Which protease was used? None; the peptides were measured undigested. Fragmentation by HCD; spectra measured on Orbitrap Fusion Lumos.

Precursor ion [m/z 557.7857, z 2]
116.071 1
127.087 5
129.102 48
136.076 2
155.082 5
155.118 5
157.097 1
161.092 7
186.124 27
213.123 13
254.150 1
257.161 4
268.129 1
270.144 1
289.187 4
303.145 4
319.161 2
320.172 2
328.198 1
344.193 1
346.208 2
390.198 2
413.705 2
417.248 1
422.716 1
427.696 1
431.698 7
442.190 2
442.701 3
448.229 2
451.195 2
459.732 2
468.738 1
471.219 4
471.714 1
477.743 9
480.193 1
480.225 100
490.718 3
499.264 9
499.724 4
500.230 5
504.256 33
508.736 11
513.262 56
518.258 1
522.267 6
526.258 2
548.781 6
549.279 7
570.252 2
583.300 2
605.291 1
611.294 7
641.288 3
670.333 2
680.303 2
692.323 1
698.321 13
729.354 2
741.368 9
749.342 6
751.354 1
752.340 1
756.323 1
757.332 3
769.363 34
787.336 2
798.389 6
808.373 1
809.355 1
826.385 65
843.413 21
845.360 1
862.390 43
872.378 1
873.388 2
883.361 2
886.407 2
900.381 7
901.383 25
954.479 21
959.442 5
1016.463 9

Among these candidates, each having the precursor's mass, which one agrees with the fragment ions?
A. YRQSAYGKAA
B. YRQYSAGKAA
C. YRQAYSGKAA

B; YRQYSAGKAA. Matched ions (b and y): 10 for A, 13 for B and 10 for C.

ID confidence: 99%
Fragment assignments:
| m/z | ion |
|---|---|
| 136.076 | Y immonium |
| 161.092 | y2 |
| 257.161 | int AGK |
| 289.187 | y3 |
| 303.145 | b2-NH3 |
| 320.172 | b2 |
| 328.198 | y4-H2O |
| 344.193 | int SAGK |
| 346.208 | y4 |
| 417.248 | y5 |
| 448.229 | b3 |
| 468.738 | b8-H2O²⁺ |
| 477.743 | b8²⁺ |
| 504.256 | b9-H2O²⁺ |
| 513.262 | b9²⁺ |
| 548.781 | precursor-H2O²⁺ |
| 549.279 | precursor-H2O²⁺ iso1 |
| 583.300 | a4 |
| 611.294 | b4 |
| 670.333 | a5 |
| 698.321 | b5 |
| 741.368 | a6 |
| 751.354 | b6-H2O |
| 752.340 | b6-NH3 |
| 769.363 | b6 |
| 798.389 | a7 |
| 808.373 | b7-H2O |
| 809.355 | b7-NH3 |
| 826.385 | b7 |
| 954.479 | b8 |